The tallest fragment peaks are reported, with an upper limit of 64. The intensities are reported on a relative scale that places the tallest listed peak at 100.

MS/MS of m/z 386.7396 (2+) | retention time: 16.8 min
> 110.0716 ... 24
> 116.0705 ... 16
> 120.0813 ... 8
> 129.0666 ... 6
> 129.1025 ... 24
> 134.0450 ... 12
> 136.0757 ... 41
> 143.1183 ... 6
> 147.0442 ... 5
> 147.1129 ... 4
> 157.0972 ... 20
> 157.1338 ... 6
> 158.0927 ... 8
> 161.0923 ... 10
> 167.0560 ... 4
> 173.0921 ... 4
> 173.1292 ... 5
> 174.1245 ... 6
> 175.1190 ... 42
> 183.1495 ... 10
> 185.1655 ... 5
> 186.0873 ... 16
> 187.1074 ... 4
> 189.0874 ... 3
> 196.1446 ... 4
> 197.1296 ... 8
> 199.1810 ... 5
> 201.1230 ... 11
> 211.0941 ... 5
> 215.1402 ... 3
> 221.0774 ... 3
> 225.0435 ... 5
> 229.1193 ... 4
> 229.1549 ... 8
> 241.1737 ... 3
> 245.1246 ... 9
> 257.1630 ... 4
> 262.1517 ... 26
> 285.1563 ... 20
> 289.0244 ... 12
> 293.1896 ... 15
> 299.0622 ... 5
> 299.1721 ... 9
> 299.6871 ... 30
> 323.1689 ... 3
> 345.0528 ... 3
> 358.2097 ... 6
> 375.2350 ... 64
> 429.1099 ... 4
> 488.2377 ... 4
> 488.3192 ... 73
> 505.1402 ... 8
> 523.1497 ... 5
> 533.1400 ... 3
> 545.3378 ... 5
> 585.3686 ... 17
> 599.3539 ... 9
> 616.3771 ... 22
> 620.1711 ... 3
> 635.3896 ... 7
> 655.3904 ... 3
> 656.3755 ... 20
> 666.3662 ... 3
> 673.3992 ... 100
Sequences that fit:
1. VGQILSR, 0.65
2. VGQLISR, 0.30
Fragment matches (best match): {"175.1190": "y1", "262.1517": "y2", "375.2350": "y3", "488.3192": "y4", "616.3771": "y5", "673.3992": "y6", "157.0972": "b2", "285.1563": "b3", "158.0927": "y1-NH3", "245.1246": "y2-NH3", "358.2097": "y3-NH3", "599.3539": "y5-NH3", "299.6871": "y5-H2O^2+", "655.3904": "y6-H2O", "656.3755": "y6-NH3", "129.1025": "a2", "257.1630": "a3", "173.1292": "LS-CO internal", "186.0873": "GQ internal", "201.1230": "LS internal", "299.1721": "GQI internal"}

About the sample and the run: Protein cleavage by trypsin. For these measurements the instrument was Q Exactive and fragmentation was done by HCD.